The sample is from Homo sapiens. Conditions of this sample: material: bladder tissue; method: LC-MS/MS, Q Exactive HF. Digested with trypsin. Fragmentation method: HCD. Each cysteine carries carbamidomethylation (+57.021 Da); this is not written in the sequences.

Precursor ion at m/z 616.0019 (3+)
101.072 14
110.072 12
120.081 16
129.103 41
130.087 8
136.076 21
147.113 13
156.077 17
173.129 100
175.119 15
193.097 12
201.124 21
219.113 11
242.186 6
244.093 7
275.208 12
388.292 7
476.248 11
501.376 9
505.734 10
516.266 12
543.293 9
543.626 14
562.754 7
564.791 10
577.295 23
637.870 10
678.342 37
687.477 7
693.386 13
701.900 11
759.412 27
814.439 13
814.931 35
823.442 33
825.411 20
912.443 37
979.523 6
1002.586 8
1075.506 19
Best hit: SLQDQGSKAEDSVLLKK - near certain, 99%
Mods: none
Error: -0.3 ppm
Matched intensity: 55%
Backbone bonds with an ion: 10 of 16
From protein: Protein Hook homolog 3 (HOOK3, Q86VS8)
Residues: 530-546
Protein's organism: Homo sapiens
Order not fixed by the main ion series: S1-L2, G6-K8, A9-D11, S12-V13
Marked peaks:
101.072 imm. Q
129.103 y1-H2O+
130.087 y1-NH3+
147.113 y1+
173.129 a2+
201.124 b2+
242.186 internal LK
244.093 internal QD
275.208 y2+
388.292 y3+
501.376 y4+
637.870 y12++
687.477 y6+
693.386 y13-NH3++
701.900 y13++
759.412 y14++
814.439 y15-H2O++
814.931 y15-NH3++
823.442 y15++
1002.586 y9+